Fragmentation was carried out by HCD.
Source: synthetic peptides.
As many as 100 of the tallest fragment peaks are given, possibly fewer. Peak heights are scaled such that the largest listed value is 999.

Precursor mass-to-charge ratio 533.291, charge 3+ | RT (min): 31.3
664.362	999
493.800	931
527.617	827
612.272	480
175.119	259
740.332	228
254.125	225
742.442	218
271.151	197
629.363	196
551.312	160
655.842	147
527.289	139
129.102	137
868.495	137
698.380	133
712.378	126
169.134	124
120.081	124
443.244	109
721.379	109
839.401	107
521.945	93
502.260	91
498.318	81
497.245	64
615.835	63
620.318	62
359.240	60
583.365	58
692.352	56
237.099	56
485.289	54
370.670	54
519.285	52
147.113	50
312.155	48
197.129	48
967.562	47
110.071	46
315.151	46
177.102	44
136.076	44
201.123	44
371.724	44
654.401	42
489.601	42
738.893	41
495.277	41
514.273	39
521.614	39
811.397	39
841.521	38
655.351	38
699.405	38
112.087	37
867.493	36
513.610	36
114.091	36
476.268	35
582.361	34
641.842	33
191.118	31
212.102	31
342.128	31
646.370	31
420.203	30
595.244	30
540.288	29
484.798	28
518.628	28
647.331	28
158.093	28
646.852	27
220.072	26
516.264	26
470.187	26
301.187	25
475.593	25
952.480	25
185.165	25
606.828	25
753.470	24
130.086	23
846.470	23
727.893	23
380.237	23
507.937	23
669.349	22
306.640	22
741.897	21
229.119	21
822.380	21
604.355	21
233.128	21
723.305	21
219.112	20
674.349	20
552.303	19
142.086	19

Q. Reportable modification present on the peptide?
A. None to report.

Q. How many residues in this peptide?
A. Number of residues: 13.

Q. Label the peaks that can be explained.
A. 175.119 -> y(1) +R | 359.240 -> y(3) +AL | 380.237 -> y(6) 2+ +LMR | 493.800 -> y(8) 2+ +QV | 551.312 -> y(9) 2+ +D | 615.835 -> y(10) 2+ +E | 664.362 -> y(11) 2+ +P | 443.244 -> y(11) 3+ | 495.277 -> y(12) 3+ +R | 271.151 -> b(2) +NR | 497.245 -> b(4) +PE | 612.272 -> b(5) +D | 306.640 -> b(5) 2+ | 740.332 -> b(6) +Q | 370.670 -> b(6) 2+ | 839.401 -> b(7) +V | 420.203 -> b(7) 2+ | 952.480 -> b(8) +L | 620.318 -> b(10) 2+ +MR | 655.842 -> b(11) 2+ +A | 712.378 -> b(12) 2+ +L | 158.093 -> y(1)-NH3 | 498.318 -> y(4)-NH3 | 742.442 -> y(6)-NH3 | 371.724 -> y(6)-NH3 2+ | 485.289 -> y(8)-NH3 2+ | 606.828 -> y(10)-H2O 2+ | 655.351 -> y(11)-H2O 2+ | 254.125 -> b(2)-NH3 | 595.244 -> b(5)-NH3 | 723.305 -> b(6)-NH3 | 822.380 -> b(7)-NH3 | 527.289 -> precursor-H2O 3+ | 527.617 -> precursor-NH3 3+ | 342.128 -> internal-PED | 470.187 -> internal-PEDQ | 112.087 -> immonium R-NH3

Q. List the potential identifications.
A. {"NRPEDQVLMRALR": "firm"}